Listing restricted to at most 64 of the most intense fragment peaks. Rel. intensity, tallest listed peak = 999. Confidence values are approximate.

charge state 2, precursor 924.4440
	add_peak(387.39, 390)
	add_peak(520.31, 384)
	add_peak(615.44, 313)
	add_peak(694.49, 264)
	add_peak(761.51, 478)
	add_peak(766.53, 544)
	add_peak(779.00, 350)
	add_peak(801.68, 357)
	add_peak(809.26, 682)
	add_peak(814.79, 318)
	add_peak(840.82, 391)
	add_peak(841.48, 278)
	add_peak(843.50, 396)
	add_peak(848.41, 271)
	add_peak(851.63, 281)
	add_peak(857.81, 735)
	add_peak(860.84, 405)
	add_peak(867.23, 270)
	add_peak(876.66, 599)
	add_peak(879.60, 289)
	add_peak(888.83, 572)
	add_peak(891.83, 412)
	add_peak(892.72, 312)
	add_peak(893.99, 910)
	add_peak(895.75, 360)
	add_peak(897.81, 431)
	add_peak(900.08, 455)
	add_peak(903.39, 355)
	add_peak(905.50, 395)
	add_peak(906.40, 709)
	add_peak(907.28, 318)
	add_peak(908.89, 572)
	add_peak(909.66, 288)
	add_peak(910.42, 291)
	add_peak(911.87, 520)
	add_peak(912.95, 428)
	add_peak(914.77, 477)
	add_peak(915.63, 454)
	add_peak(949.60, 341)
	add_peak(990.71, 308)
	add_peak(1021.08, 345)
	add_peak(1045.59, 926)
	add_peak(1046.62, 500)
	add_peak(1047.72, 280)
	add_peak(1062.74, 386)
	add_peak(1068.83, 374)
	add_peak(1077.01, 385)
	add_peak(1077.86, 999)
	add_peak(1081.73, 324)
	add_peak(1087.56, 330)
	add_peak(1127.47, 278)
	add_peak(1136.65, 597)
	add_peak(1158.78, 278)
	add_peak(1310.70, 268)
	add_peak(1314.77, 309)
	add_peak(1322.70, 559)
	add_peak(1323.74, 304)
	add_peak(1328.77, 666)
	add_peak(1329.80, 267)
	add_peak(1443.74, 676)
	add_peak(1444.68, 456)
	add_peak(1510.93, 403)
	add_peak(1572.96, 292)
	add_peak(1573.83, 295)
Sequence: YGASFGEFIDKLN[Deamidated]EEK, probability 98%
Modifications: deamidation on N13
Molecular formula: C84H122N18O29
Explained intensity: 25%
Bonds covered: 8 of 15
Protein: ATP synthase peripheral stalk subunit b, mitochondrial (Atp5pb, Q9CQQ7)
Order taken from the database: Y1-A3, S4-F5, G6-E7, F8-D10, K11-L12
Fragment matches:
y4: 520.31
b7-H2O: 694.49
y6: 761.51
y13^2: 779.00
b8-H2O: 841.48
b15^2: 851.63
b10: 1087.56
y9: 1136.65
b12-H2O: 1310.70
y11: 1322.70
y11 iso1: 1323.74
b12: 1328.77
b12 iso1: 1329.80
b13: 1443.74
b13 iso1: 1444.68
b14: 1572.96
b14 iso1: 1573.83

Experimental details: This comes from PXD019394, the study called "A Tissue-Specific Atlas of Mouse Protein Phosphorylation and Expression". Sampled organism(s): Mus musculus. Sample conditions: run type: fraction series; material: brain; extract: whole proteome, in-gel tryptic digest; fraction: 11. The digestion used trypsin. Mass spectrometer LTQ Orbitrap, fragmentation CID. MS2 resolution: low (0.5 m/z tolerance).